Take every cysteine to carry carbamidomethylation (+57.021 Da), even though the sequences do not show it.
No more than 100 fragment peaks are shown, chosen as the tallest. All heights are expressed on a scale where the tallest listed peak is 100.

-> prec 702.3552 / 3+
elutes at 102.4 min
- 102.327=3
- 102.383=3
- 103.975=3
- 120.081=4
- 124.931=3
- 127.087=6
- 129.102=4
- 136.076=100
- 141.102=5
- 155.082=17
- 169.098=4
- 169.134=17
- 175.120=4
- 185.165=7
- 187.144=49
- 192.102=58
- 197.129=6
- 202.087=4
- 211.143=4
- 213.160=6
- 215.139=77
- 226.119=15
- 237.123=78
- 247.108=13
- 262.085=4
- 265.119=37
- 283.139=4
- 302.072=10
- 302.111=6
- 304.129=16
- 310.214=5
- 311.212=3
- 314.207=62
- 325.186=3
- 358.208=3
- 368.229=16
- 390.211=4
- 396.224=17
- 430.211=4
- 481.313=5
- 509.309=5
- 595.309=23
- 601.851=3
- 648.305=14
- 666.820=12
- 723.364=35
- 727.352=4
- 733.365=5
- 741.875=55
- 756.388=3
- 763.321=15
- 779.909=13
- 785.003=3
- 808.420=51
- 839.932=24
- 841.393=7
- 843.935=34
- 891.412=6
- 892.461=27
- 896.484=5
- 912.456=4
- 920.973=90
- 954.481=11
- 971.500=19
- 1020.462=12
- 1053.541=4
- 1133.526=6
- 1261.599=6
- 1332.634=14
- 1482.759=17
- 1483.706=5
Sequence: YTGPAGLIAQLEKDEENTR, very high
Modified residues: none
Molecular formula: C90H145N25O33
Monoisotopic mass: 2104.0437 Da
Precursor mass error: +0.1 ppm
Matched intensity: 56%
Protein: Riboflavin biosynthesis protein (BSQ49_06670, A0A3Q8CYM8)
Order not fixed by the main ion series: N17-T18
Peak labels:
- 136.08: Y immonium
- 920.97: y17++
- 237.12: a2+
- 808.42: y14++
- 265.12: b2+
- 723.36: y12++
- 843.94: y15++
- 892.46: y16++
- 595.31: y16+++
- 971.50: y18++
- 155.08: internal GP
- 304.13: b3-H2O+
- 226.12: internal GPA
- 763.32: y6+
- 648.31: y5+
- 1332.63: y11+
- 779.91: y13++
- 247.11: b2-H2O+
- 666.82: y11++
- 1020.46: y8+
- 891.41: y7+
- 1133.53: y9+
- 127.09: internal GP-CO
- 1261.60: y10+
- 141.10: internal PA-CO
- 169.10: internal PA
- 283.14: internal GPAG
- 912.46: y17-NH3++
- 390.21: y3+
- 175.12: y1+

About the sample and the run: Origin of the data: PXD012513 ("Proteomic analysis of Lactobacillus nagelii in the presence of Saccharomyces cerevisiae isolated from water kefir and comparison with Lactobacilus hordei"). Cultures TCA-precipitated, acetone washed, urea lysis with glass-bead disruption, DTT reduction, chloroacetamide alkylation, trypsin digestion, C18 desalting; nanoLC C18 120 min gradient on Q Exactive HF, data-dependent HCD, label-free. Sample details: organism: Liquorilactobacillus hordei; strain: TMW 1.1822; material: whole culture cells; treatment: none (single culture); time: 10 hour; medium: water kefir medium. The protein sample was treated with trypsin for digestion. Recorded with HCD fragmentation (instrument: Q Exactive HF).